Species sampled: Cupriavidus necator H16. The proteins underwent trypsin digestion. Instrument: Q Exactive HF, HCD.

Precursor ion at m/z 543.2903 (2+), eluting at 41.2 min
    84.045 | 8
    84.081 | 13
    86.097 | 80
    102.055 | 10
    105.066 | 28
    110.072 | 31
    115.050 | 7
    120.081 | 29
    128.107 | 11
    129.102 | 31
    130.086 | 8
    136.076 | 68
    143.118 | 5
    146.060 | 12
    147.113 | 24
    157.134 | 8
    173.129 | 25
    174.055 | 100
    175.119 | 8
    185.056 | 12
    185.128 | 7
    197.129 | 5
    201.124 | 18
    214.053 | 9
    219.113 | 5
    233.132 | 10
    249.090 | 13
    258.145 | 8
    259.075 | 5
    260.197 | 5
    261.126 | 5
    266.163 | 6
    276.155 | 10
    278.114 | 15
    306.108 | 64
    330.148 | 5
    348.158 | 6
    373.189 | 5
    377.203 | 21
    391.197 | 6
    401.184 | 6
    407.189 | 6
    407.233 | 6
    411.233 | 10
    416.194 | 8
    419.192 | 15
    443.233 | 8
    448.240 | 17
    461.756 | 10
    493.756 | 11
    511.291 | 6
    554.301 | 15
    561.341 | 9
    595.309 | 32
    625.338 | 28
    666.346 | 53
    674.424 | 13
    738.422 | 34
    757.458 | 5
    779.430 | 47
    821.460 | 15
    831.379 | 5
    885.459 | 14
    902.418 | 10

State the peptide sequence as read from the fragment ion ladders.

Precursor m/z 543.2903 at 2+ works out to 1084.566 Da neutral mass.

y series, C-terminal residue first, counted from water plus a proton (19.018):
y1 147.113: +128.095 = K
y2 260.197: +113.084 = L/I
y3 407.233: +147.036 = M(+15.99)
y4 554.301: +147.068 = F
y5 625.338: +71.037 = A
y6 738.422: +113.084 = L/I
y7 885.459: +147.037 = M(+15.99)
Final y -> MH+: 200.11 = possibly L/I + S, or T + V

The b ions, taken from the N-terminus, build up from a proton (1.007):
b2 201.124: +200.117 = possibly L/I + S, or T + V
b3 348.158: +147.034 = M(+15.99)

Reading, N- to C-terminus: (200.117 Da)M(ox)LAFM(ox)LK (unresolved stretches are given as masses). L stands for leucine or isoleucine, which have the same mass.

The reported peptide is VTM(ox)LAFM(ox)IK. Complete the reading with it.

200.117 Da is VT, whose residues add up to 200.116.
Whole peptide: calculated 1084.566 Da, measured 1084.566.

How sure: 0.99
Peak annotations: [(84.08, "immonium K-NH3"), (86.10, "immonium L/I"), (120.08, "immonium F"), (129.10, "y(1)-H2O"), (130.09, "y(1)-NH3"), (147.11, "y(1)"), (173.13, "a(2)"), (201.12, "b(2)"), (260.20, "y(2)"), (330.15, "b(3)-H2O"), (348.16, "b(3)"), (407.23, "y(3)"), (411.23, "y(7)-CH4SO++"), (443.23, "y(7)++"), (461.76, "y(8)-CH4SO++"), (493.76, "y(8)++"), (511.29, "p-CH4SO++"), (554.30, "y(4)"), (561.34, "y(5)-CH4SO"), (625.34, "y(5)"), (674.42, "y(6)-CH4SO"), (738.42, "y(6)"), (821.46, "y(7)-CH4SO"), (885.46, "y(7)")]